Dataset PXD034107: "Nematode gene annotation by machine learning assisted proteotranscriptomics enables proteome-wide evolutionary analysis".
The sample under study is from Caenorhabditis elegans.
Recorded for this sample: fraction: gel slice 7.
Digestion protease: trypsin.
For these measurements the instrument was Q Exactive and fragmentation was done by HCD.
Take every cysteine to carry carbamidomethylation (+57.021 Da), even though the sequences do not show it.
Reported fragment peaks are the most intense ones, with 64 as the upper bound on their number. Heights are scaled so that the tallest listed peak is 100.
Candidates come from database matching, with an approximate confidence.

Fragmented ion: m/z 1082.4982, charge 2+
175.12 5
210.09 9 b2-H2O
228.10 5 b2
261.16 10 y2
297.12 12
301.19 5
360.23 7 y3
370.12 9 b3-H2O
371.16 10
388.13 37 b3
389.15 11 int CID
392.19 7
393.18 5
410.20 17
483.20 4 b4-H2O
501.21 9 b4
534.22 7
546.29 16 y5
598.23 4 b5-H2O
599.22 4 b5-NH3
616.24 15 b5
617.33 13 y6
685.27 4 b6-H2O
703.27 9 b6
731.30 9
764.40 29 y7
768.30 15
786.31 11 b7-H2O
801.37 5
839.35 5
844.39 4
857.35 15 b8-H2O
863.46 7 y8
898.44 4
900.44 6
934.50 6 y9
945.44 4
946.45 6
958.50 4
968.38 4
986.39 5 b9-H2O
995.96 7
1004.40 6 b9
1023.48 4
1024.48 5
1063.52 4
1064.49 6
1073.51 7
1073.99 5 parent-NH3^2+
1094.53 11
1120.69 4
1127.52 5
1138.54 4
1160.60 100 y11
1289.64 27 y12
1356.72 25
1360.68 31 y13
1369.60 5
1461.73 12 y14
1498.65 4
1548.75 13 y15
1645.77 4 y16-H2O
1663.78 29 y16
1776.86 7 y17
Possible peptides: {"(ac)-ANCIDSTAEPEAVFAGEVNK": "65%"}